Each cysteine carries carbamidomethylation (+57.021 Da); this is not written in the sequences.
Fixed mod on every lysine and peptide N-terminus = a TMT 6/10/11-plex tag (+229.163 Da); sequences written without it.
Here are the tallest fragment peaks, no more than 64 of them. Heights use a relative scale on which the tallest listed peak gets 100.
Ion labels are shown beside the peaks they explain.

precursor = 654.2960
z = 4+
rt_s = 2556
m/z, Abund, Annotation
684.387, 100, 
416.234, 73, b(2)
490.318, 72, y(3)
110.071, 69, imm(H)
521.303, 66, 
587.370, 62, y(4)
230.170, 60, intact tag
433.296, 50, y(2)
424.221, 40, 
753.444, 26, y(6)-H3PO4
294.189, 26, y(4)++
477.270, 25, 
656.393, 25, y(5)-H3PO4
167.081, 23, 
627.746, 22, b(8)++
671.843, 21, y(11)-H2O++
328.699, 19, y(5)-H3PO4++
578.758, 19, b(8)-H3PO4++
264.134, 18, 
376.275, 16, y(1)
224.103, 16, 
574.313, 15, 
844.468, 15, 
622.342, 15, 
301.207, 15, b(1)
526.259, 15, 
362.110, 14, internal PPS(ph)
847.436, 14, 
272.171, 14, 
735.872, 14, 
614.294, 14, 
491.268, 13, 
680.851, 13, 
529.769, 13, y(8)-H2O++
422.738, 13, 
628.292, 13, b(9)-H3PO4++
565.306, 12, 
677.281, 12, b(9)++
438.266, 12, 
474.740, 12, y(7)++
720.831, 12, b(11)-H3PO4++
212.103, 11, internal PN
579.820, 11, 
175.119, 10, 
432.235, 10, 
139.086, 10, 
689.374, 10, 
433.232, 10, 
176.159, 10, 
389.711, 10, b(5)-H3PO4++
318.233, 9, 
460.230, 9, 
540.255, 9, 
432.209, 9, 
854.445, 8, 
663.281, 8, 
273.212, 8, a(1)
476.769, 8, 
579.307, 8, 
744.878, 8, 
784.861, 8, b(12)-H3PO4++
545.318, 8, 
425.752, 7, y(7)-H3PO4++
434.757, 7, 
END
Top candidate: ADHRS(ph)S(ph)PNVANQPPS(ph)PGGK
Match probability: 0.95
Competing matches: none
Monoisotopic mass: 2613.1545 Da | Explained intensity: 53% | Backbone bonds with an ion: 9 of 18 | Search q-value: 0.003 | Measured neutral mass: 2613.155 Da

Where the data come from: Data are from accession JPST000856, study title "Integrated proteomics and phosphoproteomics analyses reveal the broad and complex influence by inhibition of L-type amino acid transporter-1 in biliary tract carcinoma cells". Sample source (organism): Homo sapiens. Sample details: strain: KKU-213; material: biliary tract cancer cells; extract: IMAC phosphopeptide enrichment. Proteins were cut into peptides with trypsin. Spectrometer: Q Exactive.